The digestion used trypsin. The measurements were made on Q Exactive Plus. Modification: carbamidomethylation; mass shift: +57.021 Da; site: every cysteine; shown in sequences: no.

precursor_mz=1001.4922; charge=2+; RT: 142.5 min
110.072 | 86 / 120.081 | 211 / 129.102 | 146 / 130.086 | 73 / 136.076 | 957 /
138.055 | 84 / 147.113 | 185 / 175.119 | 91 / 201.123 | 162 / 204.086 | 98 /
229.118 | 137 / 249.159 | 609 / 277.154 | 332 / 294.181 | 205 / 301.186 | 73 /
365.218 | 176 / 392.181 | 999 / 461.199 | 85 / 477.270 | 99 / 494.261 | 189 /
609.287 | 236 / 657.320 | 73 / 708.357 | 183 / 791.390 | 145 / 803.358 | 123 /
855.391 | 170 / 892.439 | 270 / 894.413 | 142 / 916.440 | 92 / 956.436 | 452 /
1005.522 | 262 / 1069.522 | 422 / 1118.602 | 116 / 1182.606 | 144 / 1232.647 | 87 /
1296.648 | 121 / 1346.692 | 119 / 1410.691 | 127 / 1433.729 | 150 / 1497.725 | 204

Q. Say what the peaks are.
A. 120.081 imm. F; 129.102 y_1-H2O; 130.086 y_1-NH3; 136.076 imm. Y; 147.113 y_1; 201.123 int(LS); 229.118 int(LD); 249.159 a_2; 277.154 b_2; 294.181 y_2; 365.218 y_3; 392.181 b_3; 494.261 y_4; 609.287 y_5; 708.357 y_6; 791.390 y_7-CH4SO; 803.358 b_7-NH3; 855.391 y_7; 892.439 y_8-CH4SO; 916.440 b_8-NH3; 956.436 y_8; 1005.522 y_9-CH4SO; 1069.522 y_9; 1118.602 y_10-CH4SO; 1182.606 y_10; 1232.647 y_11-CH4SO; 1296.648 y_11; 1346.692 y_12-CH4SO; 1410.691 y_12; 1433.729 y_13-CH4SO; 1497.725 y_13

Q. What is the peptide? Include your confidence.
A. YLDLSNNLLTM[+15.9949]VDEAFK
Confidence: confident

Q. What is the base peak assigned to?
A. Assignment for m/z 392.181: b_3, i.e. the first 3 residues (YLD), charge 1+.